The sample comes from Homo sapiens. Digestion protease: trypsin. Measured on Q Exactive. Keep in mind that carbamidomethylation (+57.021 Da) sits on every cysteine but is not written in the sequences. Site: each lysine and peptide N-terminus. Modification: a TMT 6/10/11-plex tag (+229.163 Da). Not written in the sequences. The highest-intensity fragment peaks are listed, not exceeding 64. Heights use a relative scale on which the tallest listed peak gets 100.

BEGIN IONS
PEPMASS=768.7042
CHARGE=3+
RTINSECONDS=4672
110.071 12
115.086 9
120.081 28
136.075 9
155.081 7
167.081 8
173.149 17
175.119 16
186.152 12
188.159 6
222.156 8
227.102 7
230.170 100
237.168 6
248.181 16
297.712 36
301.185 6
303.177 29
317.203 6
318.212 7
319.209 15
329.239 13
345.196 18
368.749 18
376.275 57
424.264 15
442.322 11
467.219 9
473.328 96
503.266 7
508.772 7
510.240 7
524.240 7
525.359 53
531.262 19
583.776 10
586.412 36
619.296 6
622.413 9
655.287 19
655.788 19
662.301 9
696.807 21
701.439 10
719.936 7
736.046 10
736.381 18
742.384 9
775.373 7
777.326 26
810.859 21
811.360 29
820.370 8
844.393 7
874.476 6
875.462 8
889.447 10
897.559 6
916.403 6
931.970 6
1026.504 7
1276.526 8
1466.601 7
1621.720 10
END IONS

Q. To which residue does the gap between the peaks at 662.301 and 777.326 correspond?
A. The gap equals 115.025 and corresponds to aspartate (D), which has a residue mass of 115.027.

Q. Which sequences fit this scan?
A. DGEMDRNFDT[Phospho]LDLPK
Chance of being right: 99%

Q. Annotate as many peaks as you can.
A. 376.275 -> y1, 473.328 -> y2, 237.168 -> y2++, 586.412 -> y3, 701.439 -> y4, 345.196 -> b1, 531.262 -> b3, 662.301 -> b4, 777.326 -> b5, 467.219 -> b6++, 524.240 -> b7++, 655.287 -> b9++, 897.559 -> y6-H3PO4, 696.807 -> b10-H3PO4++, 810.859 -> b12-H3PO4++, 317.203 -> a1, 503.266 -> a3, 736.046 -> precursor-H3PO4+++, 120.081 -> imm. F, 230.170 -> cleaved tag, 655.788 -> b9++ isotope, 736.381 -> precursor-H3PO4+++ isotope, 811.360 -> b12-H3PO4++ isotope

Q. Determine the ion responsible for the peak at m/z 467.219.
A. Peak m/z 467.219 -> b6++: the first 6 residues (DGEMDR), charge 2+.

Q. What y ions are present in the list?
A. y1, y2, y3 and y4.

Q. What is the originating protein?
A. Splicing regulator ARVCF (ARVCF, O00192), residues 633 to 647.